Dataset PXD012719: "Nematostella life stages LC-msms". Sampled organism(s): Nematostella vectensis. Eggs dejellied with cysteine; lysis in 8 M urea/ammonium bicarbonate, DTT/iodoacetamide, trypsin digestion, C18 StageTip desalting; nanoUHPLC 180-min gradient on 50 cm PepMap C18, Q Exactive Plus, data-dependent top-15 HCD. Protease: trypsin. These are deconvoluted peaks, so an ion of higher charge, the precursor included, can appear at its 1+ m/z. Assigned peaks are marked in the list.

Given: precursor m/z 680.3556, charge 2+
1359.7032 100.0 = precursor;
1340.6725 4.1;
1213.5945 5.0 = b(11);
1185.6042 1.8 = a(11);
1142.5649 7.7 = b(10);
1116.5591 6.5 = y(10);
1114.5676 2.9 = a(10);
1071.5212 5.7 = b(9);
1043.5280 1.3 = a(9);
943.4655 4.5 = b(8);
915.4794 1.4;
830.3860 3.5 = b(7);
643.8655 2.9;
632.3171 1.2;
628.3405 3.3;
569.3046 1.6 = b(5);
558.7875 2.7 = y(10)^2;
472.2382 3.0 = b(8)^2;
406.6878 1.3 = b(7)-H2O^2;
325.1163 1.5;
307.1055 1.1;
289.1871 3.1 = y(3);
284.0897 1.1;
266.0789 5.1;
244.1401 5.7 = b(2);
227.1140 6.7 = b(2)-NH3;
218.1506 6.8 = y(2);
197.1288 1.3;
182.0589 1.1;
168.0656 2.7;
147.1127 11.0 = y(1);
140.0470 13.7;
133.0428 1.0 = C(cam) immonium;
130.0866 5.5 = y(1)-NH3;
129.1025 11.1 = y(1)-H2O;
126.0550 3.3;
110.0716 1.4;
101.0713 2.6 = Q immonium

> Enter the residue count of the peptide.
The peptide is 12 residues long.

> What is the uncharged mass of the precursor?
In daltons, 1358.697, from (m/z − 1.00728) × 2.

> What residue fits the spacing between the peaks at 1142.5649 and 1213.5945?
It works out to 71.0296, which fits alanine (A) (residue mass 71.0371).

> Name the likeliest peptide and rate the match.
SRPVETC[Carbamidomethyl]LQAAK
Confidence in the match: 0.99

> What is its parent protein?
Pyruvate dehydrogenase E1 component subunit beta (NEMVEDRAFT_v1g236978, A7S6S9), residues 247 to 258.

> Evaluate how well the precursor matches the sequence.
That is an error of -0.7 ppm, since the calculated m/z is 680.3561.

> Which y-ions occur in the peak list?
y1, y2, y3 and y10.